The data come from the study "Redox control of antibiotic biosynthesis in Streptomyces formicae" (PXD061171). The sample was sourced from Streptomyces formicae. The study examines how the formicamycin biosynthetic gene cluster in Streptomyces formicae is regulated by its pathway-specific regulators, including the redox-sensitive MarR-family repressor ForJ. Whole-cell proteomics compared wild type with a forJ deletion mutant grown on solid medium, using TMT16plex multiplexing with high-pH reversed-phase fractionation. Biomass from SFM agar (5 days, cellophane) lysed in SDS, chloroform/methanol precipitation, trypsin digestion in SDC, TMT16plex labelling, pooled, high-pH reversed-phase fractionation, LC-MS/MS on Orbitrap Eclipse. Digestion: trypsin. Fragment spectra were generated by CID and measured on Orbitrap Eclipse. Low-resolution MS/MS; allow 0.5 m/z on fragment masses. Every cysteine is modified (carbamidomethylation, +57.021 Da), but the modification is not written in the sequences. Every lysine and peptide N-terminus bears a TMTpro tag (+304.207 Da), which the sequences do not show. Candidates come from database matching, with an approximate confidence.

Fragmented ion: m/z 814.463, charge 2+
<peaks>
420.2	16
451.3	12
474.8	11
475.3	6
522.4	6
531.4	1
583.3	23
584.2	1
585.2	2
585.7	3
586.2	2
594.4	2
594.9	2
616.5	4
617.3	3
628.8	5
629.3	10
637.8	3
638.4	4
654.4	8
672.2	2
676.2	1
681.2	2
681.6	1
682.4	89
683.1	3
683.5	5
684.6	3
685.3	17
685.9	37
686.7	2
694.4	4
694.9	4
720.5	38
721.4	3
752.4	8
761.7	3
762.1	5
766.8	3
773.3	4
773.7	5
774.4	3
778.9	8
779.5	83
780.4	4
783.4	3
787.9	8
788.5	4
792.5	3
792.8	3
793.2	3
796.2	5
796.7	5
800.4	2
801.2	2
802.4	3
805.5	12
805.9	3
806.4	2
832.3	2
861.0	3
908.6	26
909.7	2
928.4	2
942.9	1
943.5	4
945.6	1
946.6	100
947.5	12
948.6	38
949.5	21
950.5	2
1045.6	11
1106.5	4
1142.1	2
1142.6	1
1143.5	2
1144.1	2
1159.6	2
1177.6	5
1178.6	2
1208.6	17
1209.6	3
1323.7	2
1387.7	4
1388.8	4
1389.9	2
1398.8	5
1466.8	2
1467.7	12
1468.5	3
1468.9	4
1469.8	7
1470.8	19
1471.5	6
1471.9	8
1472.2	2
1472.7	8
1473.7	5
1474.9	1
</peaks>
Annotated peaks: y1 +K (451.3), y2 +A (522.4), y4 +PT (720.5), y6 +PE (946.6), y7 +V (1045.6), y8 +Y (1208.6), b1 +D (420.2), b2 +Y (583.3), b3 +V (682.4), b4 +P (779.5), b5 +E (908.6), b7 +PT (1106.5), b8 +A (1177.6), a3 (654.4), prec-18^2 (805.5), b2 iso1 (584.2), y4 iso1 (721.4), b4 iso1 (780.4), b5 iso1 (909.7), y6 iso1 (947.5), b8 iso1 (1178.6), y8 iso1 (1209.6)
Suggested sequence: DYVPEPTAK (high)
Chemical formula: C62[13C]14H120N12[15N]4O22
Share of listed intensity explained: 54%
Bonds covered: 7 of 8
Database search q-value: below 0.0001
Protein match: DNA integrity scanning protein DisA (disA, A0ABY3WDD1)
Residues the ladder does not order: P6-T7